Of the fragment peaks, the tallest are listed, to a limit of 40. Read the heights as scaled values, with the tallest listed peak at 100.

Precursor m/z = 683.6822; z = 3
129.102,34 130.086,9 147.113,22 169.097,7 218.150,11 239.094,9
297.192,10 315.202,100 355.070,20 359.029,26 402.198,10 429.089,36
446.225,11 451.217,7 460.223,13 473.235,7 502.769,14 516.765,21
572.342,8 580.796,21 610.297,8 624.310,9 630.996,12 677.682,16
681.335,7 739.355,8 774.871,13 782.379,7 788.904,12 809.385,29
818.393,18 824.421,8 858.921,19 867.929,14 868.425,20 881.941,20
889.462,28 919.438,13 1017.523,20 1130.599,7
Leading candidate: TGKDAHATHLQSTEASVPAK (99%)
PTMs: none
Elemental formula: C86H141N27O31
Theoretical neutral mass: 2048.0287 Da
Precursor error: -1.9 ppm
Intensity explained: 83%
Cleavages seen: 17 of 19
Interpreted peaks:
315.202  y(3)
129.102  y(1)-H2O
809.385  b(16)-H2O 2+
889.462  y(9)
147.113  y(1)
516.765  b(10) 2+
580.796  b(11) 2+
1017.523  y(10)
868.425  b(17) 2+ 13C
881.941  y(17) 2+
858.921  b(17)-H2O 2+
818.393  b(16) 2+
677.682  prec-H2O 3+
867.929  b(17) 2+
460.223  b(9) 2+
919.438  b(9)
774.871  b(15) 2+
630.996  y(18) 3+
788.904  y(15) 2+
218.150  y(2)
402.198  b(4)
297.192  y(3)-H2O
624.310  b(12) 2+
130.086  y(1)-NH3
824.421  y(16) 2+
610.297  b(6)
739.355  b(14) 2+
572.342  y(6)
169.097  int(PA)
473.235  b(5)
451.217  b(9)-H2O 2+
1130.599  y(11)
681.335  b(7)
782.379  b(8)

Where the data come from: The sample analysed here came from Homo sapiens. The proteins had been digested by trypsin. Acquired with HCD fragmentation.